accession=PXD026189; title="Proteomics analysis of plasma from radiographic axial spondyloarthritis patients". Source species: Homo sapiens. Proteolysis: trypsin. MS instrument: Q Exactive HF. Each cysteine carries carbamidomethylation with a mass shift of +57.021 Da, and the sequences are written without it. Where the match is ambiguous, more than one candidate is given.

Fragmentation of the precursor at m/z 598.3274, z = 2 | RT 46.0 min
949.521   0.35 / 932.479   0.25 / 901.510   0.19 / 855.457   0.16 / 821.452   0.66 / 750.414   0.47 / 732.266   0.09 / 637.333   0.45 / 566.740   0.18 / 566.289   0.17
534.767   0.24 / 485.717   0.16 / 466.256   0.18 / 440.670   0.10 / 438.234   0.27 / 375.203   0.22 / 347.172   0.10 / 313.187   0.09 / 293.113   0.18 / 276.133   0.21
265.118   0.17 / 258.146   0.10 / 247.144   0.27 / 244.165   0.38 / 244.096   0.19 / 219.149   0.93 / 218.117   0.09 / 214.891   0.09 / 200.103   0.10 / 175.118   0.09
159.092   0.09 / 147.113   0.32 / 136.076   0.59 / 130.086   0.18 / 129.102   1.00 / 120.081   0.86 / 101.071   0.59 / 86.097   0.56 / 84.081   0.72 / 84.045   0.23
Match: VFQALAQYQK, confident
PTMs: none
Elemental formula: C56H86N14O15
Mass error: +0.5 ppm
Measured neutral mass: 1194.640 Da
Labelled peaks: Q-NH3 immonium at 84.05; K-NH3 immonium at 84.08; L/I immonium at 86.10; Q immonium at 101.07; F immonium at 120.08; y1-H2O+ at 129.10; y1-NH3+ at 130.09; Y immonium at 136.08; y1+ at 147.11; int. QA at 200.10; a2+ at 219.15; b2+ at 247.14; y2-NH3+ at 258.15; int. FQ at 276.13; int. QAL at 313.19; int. FQA at 347.17; b3+ at 375.20; y3+ at 438.23; y4+ at 566.29; y5+ at 637.33; y6+ at 750.41; y7+ at 821.45; y8-NH3+ at 932.48